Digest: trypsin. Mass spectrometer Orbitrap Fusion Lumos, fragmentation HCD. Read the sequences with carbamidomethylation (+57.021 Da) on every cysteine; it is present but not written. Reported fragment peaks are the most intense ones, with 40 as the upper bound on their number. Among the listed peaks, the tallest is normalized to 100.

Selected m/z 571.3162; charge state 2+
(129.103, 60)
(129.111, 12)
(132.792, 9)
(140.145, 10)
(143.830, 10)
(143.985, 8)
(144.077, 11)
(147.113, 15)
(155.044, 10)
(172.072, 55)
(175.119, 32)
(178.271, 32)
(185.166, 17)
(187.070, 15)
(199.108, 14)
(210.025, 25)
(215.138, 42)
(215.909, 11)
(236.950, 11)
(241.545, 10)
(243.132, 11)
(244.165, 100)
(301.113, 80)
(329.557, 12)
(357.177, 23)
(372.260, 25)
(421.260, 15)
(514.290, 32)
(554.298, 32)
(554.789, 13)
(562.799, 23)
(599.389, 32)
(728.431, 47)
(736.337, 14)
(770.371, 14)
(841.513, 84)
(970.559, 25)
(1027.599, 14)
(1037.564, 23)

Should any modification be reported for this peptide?
None.

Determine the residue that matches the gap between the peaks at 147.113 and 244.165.
The gap is 97.052, which matches proline (P), residue mass 97.053.

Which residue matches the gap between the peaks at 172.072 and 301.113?
Difference 129.041, in line with glutamate (E) (residue mass 129.043).

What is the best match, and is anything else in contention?
* NGELENIKPK (very high)

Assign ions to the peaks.
129.103 is y1-H2O, 144.077 is a2, 147.113 is y1, 155.044 is b2-NH3, 172.072 is b2, 187.070 is GE internal, 215.138 is EL-CO internal, 243.132 is EL internal, 244.165 is y2, 301.113 is b3, 357.177 is LEN internal, 372.260 is y3, 421.260 is y7^2+, 514.290 is y9^2+, 562.799 is parent-NH3^2+, 599.389 is y5, 728.431 is y6, 770.371 is b7, 841.513 is y7, 970.559 is y8

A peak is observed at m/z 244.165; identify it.
The signal at m/z 244.165 is annotated y2: the last 2 residues (PK), charge 1+.

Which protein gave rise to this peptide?
Platelet-activating factor acetylhydrolase IB subunit alpha2 (Pafah1b2, Q61206), residues 87 to 96.

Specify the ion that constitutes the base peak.
What appears at m/z 244.165 is y2, namely the last 2 residues (PK), charge 1+.